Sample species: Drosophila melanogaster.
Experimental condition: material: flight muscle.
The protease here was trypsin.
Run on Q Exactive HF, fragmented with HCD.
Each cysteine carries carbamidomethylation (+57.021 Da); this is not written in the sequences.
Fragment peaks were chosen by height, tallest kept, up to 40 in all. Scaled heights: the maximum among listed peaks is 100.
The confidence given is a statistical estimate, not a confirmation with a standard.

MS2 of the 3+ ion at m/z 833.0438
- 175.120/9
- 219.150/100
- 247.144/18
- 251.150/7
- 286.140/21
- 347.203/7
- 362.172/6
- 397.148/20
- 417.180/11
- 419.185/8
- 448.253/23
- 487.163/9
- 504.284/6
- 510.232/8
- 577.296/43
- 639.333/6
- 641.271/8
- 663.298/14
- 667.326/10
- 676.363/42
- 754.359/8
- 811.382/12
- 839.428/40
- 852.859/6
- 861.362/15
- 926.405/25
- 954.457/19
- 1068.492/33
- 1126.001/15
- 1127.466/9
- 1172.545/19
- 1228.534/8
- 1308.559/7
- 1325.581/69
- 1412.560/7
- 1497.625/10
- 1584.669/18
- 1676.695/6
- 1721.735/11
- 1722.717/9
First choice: FVDGLMIHSGDPCNDYVETATR
How sure: 0.99
Alternatives: none found
Mods: only the fixed ones
Chemical formula: C106H161N29O37S2
Calculated monoisotopic mass: 2496.1050 Da
Precursor error: +1.8 ppm
Matched intensity: 83%
Measured neutral mass: 2496.110 Da
Assignments:
a2	219.150
y11	1325.581
y5	577.296
y6	676.363
y7	839.428
y9	1068.492
y4	448.253
int DGL	286.140
int HSGD	397.148
y8	954.457
b11	1172.545
y14	1584.669
b2	247.144
y20^2	1126.001
y15^2	861.362
y11^2	663.298
int DGLM	417.180
y15	1721.735
y13	1497.625
int DPCN	487.163
y1	175.120
y10	1228.534
y11-17	1308.559
y3	347.203
int IH	251.150
b3	362.172
y15-17^2	852.859